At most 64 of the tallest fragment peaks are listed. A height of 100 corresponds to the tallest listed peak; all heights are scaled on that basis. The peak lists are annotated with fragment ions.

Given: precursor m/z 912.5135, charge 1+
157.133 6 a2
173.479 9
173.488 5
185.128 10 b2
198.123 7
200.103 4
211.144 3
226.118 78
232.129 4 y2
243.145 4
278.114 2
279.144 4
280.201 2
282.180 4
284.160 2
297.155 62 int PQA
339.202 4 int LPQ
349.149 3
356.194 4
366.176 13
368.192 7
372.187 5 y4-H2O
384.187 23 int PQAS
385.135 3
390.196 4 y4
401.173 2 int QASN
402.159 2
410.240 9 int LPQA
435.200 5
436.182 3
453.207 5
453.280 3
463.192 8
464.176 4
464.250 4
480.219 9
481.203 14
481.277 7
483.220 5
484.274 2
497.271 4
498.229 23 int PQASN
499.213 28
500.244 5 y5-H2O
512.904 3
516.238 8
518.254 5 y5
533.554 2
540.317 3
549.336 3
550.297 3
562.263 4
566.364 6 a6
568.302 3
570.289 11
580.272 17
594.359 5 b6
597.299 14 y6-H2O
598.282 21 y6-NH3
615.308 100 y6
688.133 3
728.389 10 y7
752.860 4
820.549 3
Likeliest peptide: ALLPQASNV (confidence 99%)
Intensity explained: 50%
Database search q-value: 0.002
Protein: Serine/threonine-protein kinase SIK2 (SIK2, Q9H0K1)
Protein positions: 388-396
Taxon: Homo sapiens
Residues whose order the peaks leave open: A1-L2, N8-V9

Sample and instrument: Material from Homo sapiens was analysed. Experimental condition: run type: fraction series; strain: SK-N-MC expressing HLA-A*02:01; material: cells; health: Ewing sarcoma; treatment: untreated; extract: HLA class I peptides (bb7.2 immunoprecipitation); fraction: 6. Data were acquired on peptides that had not been treated with a protease. Measurements were performed with Orbitrap Fusion as the instrument.